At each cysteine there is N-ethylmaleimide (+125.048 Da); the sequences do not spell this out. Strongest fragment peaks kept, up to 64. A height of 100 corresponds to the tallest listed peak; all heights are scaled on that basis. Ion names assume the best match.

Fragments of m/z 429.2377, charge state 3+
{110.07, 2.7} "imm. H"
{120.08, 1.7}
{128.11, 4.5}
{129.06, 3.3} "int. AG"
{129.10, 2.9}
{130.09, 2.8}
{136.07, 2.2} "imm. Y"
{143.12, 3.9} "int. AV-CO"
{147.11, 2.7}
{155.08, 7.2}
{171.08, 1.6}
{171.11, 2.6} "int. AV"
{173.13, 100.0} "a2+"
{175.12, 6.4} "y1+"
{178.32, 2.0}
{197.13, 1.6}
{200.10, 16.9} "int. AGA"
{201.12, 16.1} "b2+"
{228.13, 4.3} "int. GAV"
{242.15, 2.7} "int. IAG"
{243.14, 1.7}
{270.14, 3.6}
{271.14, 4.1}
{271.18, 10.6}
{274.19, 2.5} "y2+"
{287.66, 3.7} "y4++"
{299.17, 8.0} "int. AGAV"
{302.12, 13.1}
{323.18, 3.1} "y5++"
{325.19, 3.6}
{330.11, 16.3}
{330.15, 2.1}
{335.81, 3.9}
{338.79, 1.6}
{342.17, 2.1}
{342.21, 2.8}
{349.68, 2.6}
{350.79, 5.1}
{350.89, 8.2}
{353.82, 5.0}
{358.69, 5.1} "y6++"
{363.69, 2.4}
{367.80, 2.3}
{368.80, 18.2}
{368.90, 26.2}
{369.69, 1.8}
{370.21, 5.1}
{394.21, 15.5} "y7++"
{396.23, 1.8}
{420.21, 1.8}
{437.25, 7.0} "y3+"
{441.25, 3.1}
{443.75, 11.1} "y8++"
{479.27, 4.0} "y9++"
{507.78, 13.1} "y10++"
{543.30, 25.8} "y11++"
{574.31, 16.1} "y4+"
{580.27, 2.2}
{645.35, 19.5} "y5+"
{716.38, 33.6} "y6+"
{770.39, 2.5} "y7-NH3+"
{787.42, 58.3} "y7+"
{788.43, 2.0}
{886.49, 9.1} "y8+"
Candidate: SIAGAVAAAHYVR
Estimated confidence: high, 99%
PTMs: none; Calculated monoisotopic mass: 1284.6939 Da; Cleavages seen: 11 of 12; Neutral mass: 1284.691 Da; Peptide ends: one end was not made by the enzyme

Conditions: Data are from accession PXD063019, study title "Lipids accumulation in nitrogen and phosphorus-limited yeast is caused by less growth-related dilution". The study covers Yarrowia lipolytica and Rhodotorula toruloides. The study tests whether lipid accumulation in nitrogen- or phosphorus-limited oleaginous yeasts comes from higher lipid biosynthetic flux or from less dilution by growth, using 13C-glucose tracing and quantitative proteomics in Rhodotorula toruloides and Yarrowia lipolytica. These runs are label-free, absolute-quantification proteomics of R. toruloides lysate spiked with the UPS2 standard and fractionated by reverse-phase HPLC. Conditions of this sample: strain: IFO0880; material: cells; method: label-free data-dependent acquisition, Orbitrap Fusion Lumos. Peptides were generated by digestion with trypsin. Which fragmentation method? HCD.